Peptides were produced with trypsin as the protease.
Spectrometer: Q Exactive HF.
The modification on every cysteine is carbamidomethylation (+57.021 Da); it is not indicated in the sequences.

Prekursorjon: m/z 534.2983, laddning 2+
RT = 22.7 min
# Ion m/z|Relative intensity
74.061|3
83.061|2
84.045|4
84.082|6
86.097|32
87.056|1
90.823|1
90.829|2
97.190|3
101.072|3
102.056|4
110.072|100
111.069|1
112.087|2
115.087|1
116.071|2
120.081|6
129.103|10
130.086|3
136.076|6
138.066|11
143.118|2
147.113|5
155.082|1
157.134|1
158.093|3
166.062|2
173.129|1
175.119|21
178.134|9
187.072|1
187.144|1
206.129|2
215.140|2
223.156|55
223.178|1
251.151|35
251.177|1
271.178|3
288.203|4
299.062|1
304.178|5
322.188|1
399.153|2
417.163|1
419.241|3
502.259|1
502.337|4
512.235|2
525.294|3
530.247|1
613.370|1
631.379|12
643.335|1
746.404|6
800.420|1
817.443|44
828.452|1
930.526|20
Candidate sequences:
1. HLADETLLR (confident, 99%)
PTMs: none | Molecular formula: C46H78N14O15 | Share of listed intensity explained: 79%
What each peak is: immonium T at 74.061 | immonium E-H2O at 84.045 | immonium L/I at 86.097 | immonium E at 102.056 | immonium H at 110.072 | immonium R-NH3 at 112.087 | y1-NH3 at 158.093 | y1 at 175.119 | AD internal at 187.072 | TL-CO internal at 187.144 | TL internal at 215.140 | a2 at 223.156 | b2 at 251.151 | y2-NH3 at 271.178 | y2 at 288.203 | b3-H2O at 304.178 | b3 at 322.188 | ADET internal at 417.163 | y4 at 502.337 | precursor-H2O 2+ at 525.294 | y5-H2O at 613.370 | y5 at 631.379 | y6 at 746.404 | y7-NH3 at 800.420 | y7 at 817.443 | y8 at 930.526